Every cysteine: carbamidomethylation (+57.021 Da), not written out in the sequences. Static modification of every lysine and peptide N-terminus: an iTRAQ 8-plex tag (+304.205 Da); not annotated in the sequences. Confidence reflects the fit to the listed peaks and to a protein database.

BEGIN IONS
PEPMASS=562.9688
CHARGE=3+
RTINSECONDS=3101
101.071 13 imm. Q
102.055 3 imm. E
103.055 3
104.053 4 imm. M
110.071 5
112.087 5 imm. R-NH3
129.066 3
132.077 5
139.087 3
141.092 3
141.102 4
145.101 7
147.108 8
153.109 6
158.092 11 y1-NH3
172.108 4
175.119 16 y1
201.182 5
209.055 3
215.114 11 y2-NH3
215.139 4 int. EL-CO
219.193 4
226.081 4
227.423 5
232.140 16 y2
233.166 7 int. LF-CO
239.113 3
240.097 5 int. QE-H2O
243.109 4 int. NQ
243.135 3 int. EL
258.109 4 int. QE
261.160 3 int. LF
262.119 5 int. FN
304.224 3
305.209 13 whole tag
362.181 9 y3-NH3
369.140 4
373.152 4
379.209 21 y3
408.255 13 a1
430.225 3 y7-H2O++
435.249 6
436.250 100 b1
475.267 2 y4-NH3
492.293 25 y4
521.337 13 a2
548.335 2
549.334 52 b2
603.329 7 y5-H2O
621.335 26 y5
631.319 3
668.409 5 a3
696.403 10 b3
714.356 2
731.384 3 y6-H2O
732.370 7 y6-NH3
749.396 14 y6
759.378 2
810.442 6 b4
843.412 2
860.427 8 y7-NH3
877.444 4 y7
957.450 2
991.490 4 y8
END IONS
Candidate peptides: {"MLFNQQELFGR": "99%"}
Calculated monoisotopic mass: 1685.8866 Da
Error: -1.2 ppm
Explained intensity: 81%
Bond coverage: 10 of 10
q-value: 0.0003
Observed mass: 1685.885 Da

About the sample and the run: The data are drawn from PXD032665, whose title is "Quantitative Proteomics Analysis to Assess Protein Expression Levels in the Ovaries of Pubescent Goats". Biological source: Capra hircus. The sample: strain: Anhui white goat; material: ovary; itraq mix: prepubertal and pubertal ovaries. Peptides were generated by digestion with trypsin. The instrument in this experiment was Q Exactive HF.